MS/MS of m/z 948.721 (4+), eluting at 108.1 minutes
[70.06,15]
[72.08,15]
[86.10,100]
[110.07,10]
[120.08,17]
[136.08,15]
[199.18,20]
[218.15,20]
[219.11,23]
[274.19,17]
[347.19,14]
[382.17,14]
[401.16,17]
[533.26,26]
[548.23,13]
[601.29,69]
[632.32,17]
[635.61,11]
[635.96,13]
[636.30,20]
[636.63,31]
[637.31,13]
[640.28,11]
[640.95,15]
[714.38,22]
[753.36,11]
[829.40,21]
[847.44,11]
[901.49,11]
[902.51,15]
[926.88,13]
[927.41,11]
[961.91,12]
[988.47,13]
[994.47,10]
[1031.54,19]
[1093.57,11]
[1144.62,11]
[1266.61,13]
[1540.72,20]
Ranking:
1. IIAGHPAYEVTEGEILLHLEDDDFGDLDIPDDVR	uncertain
Identified fragments: imm(L/I) = 86.10 | y5 = 601.29 | y6 = 714.38 | y7 = 829.40 | a2 = 199.18 | imm(F) = 120.08 | y2 = 274.19 | int. GDLD = 401.16 | b12-18(2+) = 632.32 | imm(Y) = 136.08 | imm(P) = 70.06 | imm(V) = 72.08 | b27(3+) = 988.47 | b16(2+) = 847.44 | b20(2+) = 1093.57 | imm(H) = 110.07
Another precursor seems to contribute: AFYEQLLEGLVVGEEAK/2 at m/z 947.99, with y2 = 218.15 | b2 = 219.11 | y3 = 347.19 | b3 = 382.17 | y5 = 533.26 | y9 = 901.49

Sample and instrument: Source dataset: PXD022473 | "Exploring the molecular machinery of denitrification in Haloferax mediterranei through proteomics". This sample is of Haloferax mediterranei ATCC 33500 origin. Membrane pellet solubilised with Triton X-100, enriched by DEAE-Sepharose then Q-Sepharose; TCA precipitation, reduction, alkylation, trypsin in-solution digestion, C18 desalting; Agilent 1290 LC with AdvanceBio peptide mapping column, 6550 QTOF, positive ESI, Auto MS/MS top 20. Experimental condition: strain: R-4 (ATCC 33500); material: membrane fraction (detergent micelles); genotype: wild type; treatment: anaerobic with 50 mM nitrate (denitrifying); time: 6 days anaerobic incubation; medium: 20% salt water with 0.5% yeast extract; extract: Triton X-100 solubilised membrane proteins; method: reversed-phase peptide LC, positive ESI QTOF, Auto MS/MS. Protein cleavage by trypsin. The method of fragmentation was CID.